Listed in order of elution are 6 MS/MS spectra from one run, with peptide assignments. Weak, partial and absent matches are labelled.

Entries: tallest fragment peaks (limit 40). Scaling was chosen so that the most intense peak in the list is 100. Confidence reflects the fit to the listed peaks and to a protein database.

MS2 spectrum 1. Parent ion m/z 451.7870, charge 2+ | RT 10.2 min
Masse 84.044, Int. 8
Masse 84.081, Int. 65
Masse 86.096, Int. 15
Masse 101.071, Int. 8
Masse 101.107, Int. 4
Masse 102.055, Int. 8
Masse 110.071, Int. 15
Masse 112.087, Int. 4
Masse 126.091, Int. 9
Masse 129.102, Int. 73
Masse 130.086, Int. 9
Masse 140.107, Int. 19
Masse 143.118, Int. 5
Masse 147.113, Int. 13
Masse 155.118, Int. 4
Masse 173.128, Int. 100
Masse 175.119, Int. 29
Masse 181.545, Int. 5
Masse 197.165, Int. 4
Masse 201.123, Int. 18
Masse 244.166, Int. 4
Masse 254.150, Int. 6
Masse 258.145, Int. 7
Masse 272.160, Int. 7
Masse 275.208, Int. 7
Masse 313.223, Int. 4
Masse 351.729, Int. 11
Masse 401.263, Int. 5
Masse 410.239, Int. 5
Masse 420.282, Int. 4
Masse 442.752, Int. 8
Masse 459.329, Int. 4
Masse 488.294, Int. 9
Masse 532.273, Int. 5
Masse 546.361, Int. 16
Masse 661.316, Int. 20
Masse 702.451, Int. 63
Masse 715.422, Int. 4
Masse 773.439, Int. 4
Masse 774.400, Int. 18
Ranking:
- TVGVSK[Propionyl]KK [fair, 75%]
- TVGVSKK[Propionyl]K [speculative, 15%]
Positional isomers that this scan does not fully resolve.
Species: Homo sapiens
Measured neutral mass: 901.559 Da
Identified fragments, assuming the first: 147.113 is y1, 275.208 is y2, 459.329 is y3, 546.361 is y4, 702.451 is y6, 351.729 is y6^2, 401.263 is y7^2, 201.123 is b2, 258.145 is b3, 129.102 is y1-H2O, 130.086 is y1-NH3, 173.128 is a2, 244.166 is SK[Propionyl]-CO internal, 254.150 is SK[Propionyl]-H2O internal, 272.160 is SK[Propionyl] internal, 313.223 is K[Propionyl]K internal, 84.081 is immonium K-NH3, 101.107 is immonium K

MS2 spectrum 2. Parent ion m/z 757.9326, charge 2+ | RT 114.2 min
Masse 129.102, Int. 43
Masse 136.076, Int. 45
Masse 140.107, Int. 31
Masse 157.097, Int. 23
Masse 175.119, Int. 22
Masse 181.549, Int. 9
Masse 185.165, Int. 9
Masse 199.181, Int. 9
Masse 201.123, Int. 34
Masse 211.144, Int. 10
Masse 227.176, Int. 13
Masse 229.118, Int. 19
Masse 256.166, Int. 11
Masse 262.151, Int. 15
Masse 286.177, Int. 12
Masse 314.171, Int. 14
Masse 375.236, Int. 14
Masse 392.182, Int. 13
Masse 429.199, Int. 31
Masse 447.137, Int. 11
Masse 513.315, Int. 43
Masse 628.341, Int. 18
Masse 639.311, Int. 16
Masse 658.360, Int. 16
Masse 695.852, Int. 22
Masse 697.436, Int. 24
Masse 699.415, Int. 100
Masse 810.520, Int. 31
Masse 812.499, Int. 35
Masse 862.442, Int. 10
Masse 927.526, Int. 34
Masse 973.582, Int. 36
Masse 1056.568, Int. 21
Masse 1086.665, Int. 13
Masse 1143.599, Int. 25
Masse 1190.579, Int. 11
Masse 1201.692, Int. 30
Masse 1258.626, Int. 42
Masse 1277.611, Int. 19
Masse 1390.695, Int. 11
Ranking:
- K[Propionyl]EDLYLK[Propionyl]PIQR [good, 85%]
Calculated monoisotopic mass: 1513.8504 Da
Species: Homo sapiens
Measured neutral mass: 1513.851 Da
Identified fragments: 175.119 is y1, 513.315 is y4, 697.436 is y5, 810.520 is y6, 973.582 is y7, 1086.665 is y8, 1201.692 is y9, 314.171 is b2, 429.199 is b3, 286.177 is a2, 392.182 is DLY internal, 136.076 is immonium Y

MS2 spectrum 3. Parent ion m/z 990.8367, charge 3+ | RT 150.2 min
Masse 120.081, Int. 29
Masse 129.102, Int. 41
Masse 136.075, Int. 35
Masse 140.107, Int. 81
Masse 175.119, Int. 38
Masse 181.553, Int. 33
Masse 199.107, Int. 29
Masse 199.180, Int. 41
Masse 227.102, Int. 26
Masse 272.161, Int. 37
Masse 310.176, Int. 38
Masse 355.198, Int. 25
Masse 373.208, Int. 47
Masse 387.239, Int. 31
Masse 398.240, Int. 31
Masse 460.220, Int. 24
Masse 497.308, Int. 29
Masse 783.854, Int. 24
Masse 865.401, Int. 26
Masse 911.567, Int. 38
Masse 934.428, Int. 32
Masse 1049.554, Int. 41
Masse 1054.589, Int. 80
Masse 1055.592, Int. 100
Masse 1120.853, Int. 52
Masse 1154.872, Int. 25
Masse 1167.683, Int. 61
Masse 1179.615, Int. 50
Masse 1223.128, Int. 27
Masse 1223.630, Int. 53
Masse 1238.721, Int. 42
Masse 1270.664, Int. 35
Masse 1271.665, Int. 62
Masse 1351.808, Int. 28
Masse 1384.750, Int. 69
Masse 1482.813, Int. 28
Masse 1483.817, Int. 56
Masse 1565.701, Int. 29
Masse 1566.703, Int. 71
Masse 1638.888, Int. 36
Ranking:
- GGPGSAVSPYPTFNPSSDVAALHK[Propionyl]AIM[Oxidation]VK [speculative, 35%]
Measured neutral mass: 2969.488 Da
Identified fragments: 1638.888 is y15, 1049.554 is y19^2, 1179.615 is y21^2, 1223.128 is y22^2, 129.102 is y1-H2O, 120.081 is immonium F, 136.075 is immonium Y, 1223.630 is y22^2 isotope

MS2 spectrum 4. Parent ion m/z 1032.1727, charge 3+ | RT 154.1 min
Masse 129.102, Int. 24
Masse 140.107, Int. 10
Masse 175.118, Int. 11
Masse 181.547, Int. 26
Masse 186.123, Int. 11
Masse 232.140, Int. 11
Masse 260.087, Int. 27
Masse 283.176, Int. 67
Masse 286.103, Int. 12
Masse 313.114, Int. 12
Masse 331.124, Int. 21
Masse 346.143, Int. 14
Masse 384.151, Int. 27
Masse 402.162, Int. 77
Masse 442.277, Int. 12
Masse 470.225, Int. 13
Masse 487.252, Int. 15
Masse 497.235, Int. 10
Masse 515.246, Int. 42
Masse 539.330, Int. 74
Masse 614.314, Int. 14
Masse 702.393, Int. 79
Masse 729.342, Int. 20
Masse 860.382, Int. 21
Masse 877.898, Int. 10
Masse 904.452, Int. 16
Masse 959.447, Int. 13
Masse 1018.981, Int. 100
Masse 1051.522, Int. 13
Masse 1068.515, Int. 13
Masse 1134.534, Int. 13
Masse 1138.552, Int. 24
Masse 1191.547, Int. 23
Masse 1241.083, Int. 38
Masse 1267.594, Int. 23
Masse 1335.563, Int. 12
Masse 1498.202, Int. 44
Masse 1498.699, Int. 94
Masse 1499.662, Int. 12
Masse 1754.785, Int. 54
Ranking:
- SGDAAIVEM[Oxidation]VPGK[Propionyl]PMC[Carbamidomethyl]VESFSQYPPLGR [speculative, 30%]
- SGDAAIVEMVPGK[Propionyl]PM[Oxidation]C[Carbamidomethyl]VESFSQYPPLGR [speculative, 10%]
Positional isomers that this scan does not fully resolve.
Measured neutral mass: 3093.496 Da
Identified fragments, assuming the first: 175.118 is y1, 232.140 is y2, 442.277 is y4, 539.330 is y5, 702.393 is y6, 1241.083 is y21^2, 260.087 is b3, 331.124 is b4, 402.162 is b5, 515.246 is b6, 614.314 is b7, 313.114 is b4-H2O, 384.151 is b5-H2O, 497.235 is b6-H2O, 487.252 is a6

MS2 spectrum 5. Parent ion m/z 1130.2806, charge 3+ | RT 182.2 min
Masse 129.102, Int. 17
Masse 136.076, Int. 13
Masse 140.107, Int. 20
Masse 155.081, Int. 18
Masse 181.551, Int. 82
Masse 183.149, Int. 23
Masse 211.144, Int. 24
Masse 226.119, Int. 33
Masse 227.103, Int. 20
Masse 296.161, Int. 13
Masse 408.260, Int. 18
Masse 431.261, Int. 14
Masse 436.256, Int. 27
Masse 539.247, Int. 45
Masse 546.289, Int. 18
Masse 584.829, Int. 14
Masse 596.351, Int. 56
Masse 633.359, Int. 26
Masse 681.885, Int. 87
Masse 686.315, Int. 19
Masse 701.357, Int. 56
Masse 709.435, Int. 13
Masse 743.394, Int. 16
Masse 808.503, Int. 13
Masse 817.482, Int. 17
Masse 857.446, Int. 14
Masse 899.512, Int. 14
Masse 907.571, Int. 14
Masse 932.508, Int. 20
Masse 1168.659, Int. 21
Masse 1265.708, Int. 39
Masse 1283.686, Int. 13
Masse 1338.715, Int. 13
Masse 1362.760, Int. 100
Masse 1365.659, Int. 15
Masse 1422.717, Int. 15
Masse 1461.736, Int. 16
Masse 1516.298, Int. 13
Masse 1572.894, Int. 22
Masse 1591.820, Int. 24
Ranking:
- GIPLATGDTSPEPELLPGAPLPPPK[Carbamidomethyl]EVINGNIK [speculative, 30%]
Measured neutral mass: 3387.820 Da
Identified fragments: 431.261 is y4, 1168.659 is y10, 584.829 is y10^2, 1265.708 is y11, 633.359 is y11^2, 1362.760 is y12, 681.885 is y12^2, 1572.894 is y14, 899.512 is y17^2, 1365.659 is b14, 1591.820 is b16, 129.102 is y1-H2O, 226.119 is PGA internal

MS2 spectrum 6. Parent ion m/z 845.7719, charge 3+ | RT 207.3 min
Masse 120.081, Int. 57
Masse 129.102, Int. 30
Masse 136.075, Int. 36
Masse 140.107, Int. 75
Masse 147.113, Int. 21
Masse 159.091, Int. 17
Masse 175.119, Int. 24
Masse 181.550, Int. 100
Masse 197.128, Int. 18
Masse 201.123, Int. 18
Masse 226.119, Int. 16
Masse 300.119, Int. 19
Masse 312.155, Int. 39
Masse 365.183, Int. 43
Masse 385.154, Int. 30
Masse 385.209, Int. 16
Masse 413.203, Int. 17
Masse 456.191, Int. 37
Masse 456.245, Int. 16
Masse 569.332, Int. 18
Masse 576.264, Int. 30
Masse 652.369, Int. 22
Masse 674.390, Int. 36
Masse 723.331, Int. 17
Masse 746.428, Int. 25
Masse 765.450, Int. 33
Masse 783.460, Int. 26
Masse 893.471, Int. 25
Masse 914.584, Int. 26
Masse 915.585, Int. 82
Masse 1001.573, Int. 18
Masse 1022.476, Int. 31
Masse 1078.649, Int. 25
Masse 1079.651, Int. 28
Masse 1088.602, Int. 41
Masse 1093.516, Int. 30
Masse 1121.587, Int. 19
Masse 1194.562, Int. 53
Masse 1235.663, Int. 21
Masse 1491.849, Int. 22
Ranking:
- SQGK[Propionyl]GAGGEDLIMLDIYAIEELR isolated at M+1 [speculative, 25%]
- RPDRKDLLGYLNGEASTSASIDR isolated at M+1 [speculative, 10%]
Different peptides fit this precursor.
Measured neutral mass: 2534.294 Da (M+1 peak)
Identified fragments, assuming the first: 175.119 is y1, 893.471 is y7, 1121.587 is y9, 136.075 is immonium Y

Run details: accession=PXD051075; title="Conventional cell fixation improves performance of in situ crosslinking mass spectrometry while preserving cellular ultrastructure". The study covers Escherichia coli and Homo sapiens. Recorded for this sample: strain: A549; material: cells; treatment: no fixation; dose: 1 mM labeling reagent; time: 30 min labeling; medium: Ham's F-12K with 10% FBS. Digestion protease: trypsin. Instrument used: Orbitrap Eclipse. Fragmentation used: HCD.